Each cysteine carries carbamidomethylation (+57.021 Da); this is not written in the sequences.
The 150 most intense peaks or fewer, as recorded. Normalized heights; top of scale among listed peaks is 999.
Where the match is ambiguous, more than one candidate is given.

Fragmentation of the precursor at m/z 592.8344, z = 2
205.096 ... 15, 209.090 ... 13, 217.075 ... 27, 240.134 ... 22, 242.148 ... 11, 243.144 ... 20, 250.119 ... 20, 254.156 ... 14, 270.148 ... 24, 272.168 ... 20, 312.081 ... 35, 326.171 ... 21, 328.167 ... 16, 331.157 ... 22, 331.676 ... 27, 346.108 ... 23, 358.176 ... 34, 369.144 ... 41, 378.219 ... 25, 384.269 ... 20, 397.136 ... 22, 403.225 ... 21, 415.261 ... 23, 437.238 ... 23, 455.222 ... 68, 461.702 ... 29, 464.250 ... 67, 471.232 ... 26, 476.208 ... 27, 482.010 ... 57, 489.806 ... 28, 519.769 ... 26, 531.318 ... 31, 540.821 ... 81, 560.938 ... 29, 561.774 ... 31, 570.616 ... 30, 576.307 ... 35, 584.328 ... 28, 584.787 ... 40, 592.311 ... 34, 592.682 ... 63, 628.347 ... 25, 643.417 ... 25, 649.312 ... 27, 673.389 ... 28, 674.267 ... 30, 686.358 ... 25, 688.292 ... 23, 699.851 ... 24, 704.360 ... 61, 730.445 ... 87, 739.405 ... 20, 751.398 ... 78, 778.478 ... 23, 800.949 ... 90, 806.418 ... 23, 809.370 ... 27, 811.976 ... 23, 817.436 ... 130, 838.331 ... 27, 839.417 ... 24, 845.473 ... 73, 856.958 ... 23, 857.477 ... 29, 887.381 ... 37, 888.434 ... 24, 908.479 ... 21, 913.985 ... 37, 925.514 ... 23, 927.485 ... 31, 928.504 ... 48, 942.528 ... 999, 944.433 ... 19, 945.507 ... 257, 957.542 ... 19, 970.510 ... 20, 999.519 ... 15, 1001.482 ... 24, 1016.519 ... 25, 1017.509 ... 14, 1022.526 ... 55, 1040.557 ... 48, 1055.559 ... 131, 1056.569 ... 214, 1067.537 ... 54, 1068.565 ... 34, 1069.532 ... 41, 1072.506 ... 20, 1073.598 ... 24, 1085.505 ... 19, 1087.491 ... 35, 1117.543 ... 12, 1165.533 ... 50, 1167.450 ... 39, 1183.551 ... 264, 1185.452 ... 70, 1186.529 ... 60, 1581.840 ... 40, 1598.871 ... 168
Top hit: KNPDSLELIR, high
PTMs: none; Calculated monoisotopic mass: 1183.6561 Da; Error: -1.6 ppm; Share of listed intensity explained: 29%; Backbone bonds with an ion: 5 of 9; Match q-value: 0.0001; Source protein: Argininosuccinate lyase (ASL, P04424); Location: 288-297; Order not fixed by the main ion series: L6-R10
Annotation: 243.144 [b2] | 455.222 [b4] | 584.328 [precursor-NH3++] | 643.417 [y5] | 730.445 [y6] | 845.473 [y7] | 942.528 [y8] | 1056.569 [y9]

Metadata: The biological material was derived from Homo sapiens. Enzyme used for proteolysis: trypsin. Measured on timsTOF Pro. Fragments with a clear isotope pattern were recalculated as singly charged ions.